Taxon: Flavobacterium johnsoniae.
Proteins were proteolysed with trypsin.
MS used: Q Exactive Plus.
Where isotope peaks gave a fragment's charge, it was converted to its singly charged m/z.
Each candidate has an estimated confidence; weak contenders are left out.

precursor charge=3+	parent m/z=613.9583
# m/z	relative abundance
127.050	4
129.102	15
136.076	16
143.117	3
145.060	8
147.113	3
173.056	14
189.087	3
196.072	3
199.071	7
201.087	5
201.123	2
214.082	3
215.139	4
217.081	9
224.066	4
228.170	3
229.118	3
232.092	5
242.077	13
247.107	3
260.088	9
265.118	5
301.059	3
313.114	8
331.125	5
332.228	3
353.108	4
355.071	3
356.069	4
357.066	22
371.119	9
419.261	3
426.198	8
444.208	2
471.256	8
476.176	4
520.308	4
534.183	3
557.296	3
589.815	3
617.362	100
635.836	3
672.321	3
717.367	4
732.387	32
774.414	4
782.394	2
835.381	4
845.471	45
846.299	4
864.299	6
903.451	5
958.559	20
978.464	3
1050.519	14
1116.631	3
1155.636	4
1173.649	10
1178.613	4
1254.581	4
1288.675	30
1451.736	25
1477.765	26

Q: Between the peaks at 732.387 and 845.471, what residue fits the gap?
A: A gap of 113.084 fits leucine or isoleucine (L/I), residue mass 113.084.

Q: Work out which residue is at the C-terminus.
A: K, that is, lysine.

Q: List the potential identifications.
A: DGSEYN(+0.98)GGTILDPTSGKK 0.99

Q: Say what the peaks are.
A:
617.362: y6+
845.471: y8+
732.387: y7+
1288.675: y13+
1451.736: y14+
958.559: y9+
136.076: immonium Y
129.102: y1-H2O+
173.056: b2+
242.077: b3-H2O+
1173.649: y12+
260.088: b3+
371.119: b4-H2O+
217.081: int SE
145.060: a2+
471.256: int PTSGK
199.071: int SE-H2O
864.299: b9-H2O+
232.092: a3+
331.125: int N(+0.98)GGT
520.308: y5+
215.139: int TI
1155.636: y12-H2O+
717.367: y14-H2O++
419.261: y4+
189.087: int TS
332.228: y3+
534.183: b5-H2O+
229.118: int LD
1116.631: y11+
635.836: y13-H2O++
147.113: y1+
201.123: int LD-CO

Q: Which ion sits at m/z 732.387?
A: Peak at m/z 732.387, assigned y7+: the last 7 residues (DPTSGKK), charge 1+.